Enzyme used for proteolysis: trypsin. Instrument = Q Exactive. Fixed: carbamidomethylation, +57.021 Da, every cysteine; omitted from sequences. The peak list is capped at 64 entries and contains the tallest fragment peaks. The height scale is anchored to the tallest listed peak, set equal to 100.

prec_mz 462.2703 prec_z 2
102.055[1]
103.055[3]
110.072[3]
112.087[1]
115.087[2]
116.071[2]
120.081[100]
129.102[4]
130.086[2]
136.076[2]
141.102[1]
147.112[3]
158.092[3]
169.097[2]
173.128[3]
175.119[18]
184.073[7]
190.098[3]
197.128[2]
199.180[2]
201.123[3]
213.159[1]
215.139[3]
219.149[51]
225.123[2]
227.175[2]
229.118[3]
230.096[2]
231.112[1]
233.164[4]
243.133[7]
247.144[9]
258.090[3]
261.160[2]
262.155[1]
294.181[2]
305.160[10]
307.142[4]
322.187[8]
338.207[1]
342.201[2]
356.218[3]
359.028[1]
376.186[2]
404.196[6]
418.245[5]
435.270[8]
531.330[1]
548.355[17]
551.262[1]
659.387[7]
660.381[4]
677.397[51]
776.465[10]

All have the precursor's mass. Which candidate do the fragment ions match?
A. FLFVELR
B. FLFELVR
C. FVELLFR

It's C: FVELLFR. For the b and y ions, the match counts are 3 for A, 3 for B and 8 for C.

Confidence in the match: 99%
Interpreted peaks: 102.055 (imm. E), 112.087 (imm. R-NH3), 120.081 (imm. F), 158.092 (y1-NH3), 175.119 (y1), 199.180 (internal LL-CO), 201.123 (internal VE-CO), 215.139 (internal EL-CO), 219.149 (a2), 225.123 (internal EL-H2O), 227.175 (internal LL), 229.118 (internal VE), 233.164 (internal LF-CO), 243.133 (internal EL), 247.144 (b2), 261.160 (internal LF), 305.160 (y2-NH3), 322.187 (y2), 338.207 (internal ELL-H2O), 342.201 (internal VEL), 356.218 (internal ELL), 376.186 (b3), 418.245 (y3-NH3), 435.270 (y3), 531.330 (y4-NH3), 548.355 (y4), 659.387 (y5-H2O), 677.397 (y5), 776.465 (y6)